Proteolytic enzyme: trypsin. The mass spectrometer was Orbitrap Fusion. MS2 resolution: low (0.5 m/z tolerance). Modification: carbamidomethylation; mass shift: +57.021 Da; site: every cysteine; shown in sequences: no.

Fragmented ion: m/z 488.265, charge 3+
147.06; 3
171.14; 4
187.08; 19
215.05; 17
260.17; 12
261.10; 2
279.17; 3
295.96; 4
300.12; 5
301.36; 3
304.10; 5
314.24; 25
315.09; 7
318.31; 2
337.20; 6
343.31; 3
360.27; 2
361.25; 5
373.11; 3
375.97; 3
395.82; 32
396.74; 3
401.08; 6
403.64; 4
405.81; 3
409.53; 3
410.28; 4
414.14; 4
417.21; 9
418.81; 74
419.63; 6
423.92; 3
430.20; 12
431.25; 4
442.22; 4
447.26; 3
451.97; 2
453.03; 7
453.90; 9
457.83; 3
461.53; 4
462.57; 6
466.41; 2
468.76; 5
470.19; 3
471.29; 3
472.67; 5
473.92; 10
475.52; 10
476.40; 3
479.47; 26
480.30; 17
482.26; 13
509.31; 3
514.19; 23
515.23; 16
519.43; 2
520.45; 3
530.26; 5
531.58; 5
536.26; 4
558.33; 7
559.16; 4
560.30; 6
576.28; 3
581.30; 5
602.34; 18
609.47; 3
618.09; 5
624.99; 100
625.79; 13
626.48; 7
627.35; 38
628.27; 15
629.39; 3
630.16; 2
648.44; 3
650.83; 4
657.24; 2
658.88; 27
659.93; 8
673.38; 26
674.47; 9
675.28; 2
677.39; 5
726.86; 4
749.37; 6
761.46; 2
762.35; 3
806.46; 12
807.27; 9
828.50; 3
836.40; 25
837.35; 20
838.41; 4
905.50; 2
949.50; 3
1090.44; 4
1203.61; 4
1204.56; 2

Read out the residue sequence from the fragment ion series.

Precursor at m/z 488.265 and 3+, hence neutral mass 1461.773 Da.

y ladder, read from the C-terminal end, beginning with water plus a proton (19.018):
y1 147.06: +128.04 = K/Q
y2 260.17: +113.11 = L/I
y4 430.20: +170.03 = a mass that would fit A + V, or G + L/I
y5 558.33: +128.13 = K/Q
y6 673.38: +115.05 = D
y7 836.40: +163.02 = Y
y8 949.50: +113.10 = L/I
Whole peptide (MH+) minus the last y ion: 513.28 = a gap, not read here

In the b series, reading runs from the N-terminus and begins at a proton (1.007):
b2 215.05: +214.04 = a mass that would fit D + V, or L/I + T
b(n) 401.08: +186.03 = a mass that would fit W, or A + D, or E + G, or S + V
b(n) 514.19: +113.11 = L/I
b(n) 627.35: +113.16 = L/I
b(n) 905.50: +278.15 = a mass that would fit D + Y, or F + M, or M + M(+15.99)
b(n) 1090.44: +184.94 = a mass that would fit A + N, or G + K/Q
b(n) 1203.61: +113.17 = L/I
Step from the last b ion to MH+ less water: 241.16 = a mass that would fit K/Q + L/I

From b 1090.44, y 430.20 and the neutral mass: 56.85 = G

Sequence with mass gaps: <gap 214.04><gap 186.03>LLYD(K/Q)GLL(K/Q). L = Leu or Ile.

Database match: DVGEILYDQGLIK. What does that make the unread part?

Gap 214.04 -> DV (214.095)
Gap 186.03 -> GE (186.064)
Calculated mass 1461.772 Da; observed 1461.773 Da.

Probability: 0.99
Annotated peaks:
| m/z | ion |
|---|---|
| 147.06 | y1 |
| 187.08 | a2 or y3^2+ |
| 215.05 | b2 |
| 260.17 | y2 |
| 314.24 | b6^2+ |
| 337.20 | y6^2+ |
| 395.82 | b7^2+ |
| 401.08 | b4 |
| 418.81 | y7^2+ |
| 430.20 | y4 |
| 431.25 | y4 isotope |
| 475.52 | y8^2+ |
| 482.26 | precursor-H2O^3+ |
| 514.19 | b5 |
| 558.33 | y5 |
| 559.16 | y5 isotope |
| 602.34 | b11^2+ |
| 624.99 | y11^2+ |
| 627.35 | b6 |
| 628.27 | b6 isotope |
| 658.88 | b12^2+ |
| 673.38 | y6 |
| 836.40 | y7 |
| 905.50 | b8 |
| 949.50 | y8 |
| 1090.44 | b10 |
| 1203.61 | b11 |
| 1204.56 | b11 isotope |